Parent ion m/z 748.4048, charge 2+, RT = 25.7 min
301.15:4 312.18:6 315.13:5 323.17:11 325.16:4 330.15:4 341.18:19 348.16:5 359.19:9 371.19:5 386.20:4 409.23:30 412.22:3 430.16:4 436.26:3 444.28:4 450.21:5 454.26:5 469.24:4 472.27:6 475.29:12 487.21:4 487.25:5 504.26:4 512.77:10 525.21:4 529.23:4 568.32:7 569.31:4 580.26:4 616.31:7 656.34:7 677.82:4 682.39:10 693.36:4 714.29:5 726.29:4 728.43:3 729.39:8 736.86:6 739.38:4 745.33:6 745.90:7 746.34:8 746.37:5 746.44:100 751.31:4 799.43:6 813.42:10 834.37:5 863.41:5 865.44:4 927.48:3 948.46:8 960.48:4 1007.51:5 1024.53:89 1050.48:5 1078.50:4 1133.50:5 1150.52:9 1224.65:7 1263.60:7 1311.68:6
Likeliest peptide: AISSLPENFKPHR (secure)
Mods: none
Chemical formula: C67H106N20O19
Calculated monoisotopic mass: 1494.7943 Da
Mass error: +0.5 ppm
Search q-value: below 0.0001
Stretches of unproven order: A1-I2, E7-K10, P11-R13
Fragment assignments:
y3	409.23
y7	927.48
y8	1024.53
y8 2+	512.77
y9 2+	569.31
y10	1224.65
y11	1311.68
y11 2+	656.34
b4	359.19
b5	472.27
y8-NH3	1007.51
b4-H2O	341.18
b5-H2O	454.26
a5	444.28

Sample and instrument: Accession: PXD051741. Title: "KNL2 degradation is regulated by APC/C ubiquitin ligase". Source organism: Arabidopsis thaliana. The study asks how the kinetochore protein KNL2 is degraded in Arabidopsis and tests the role of the APC/C ubiquitin ligase. Tagged KNL2 was affinity-purified from Arabidopsis suspension cells, and the co-purified proteins were identified by gel-based LC-MS/MS to find interaction partners, including ubiquitin-pathway proteins. Cleavage enzyme: trypsin. The spectra were recorded on maXis.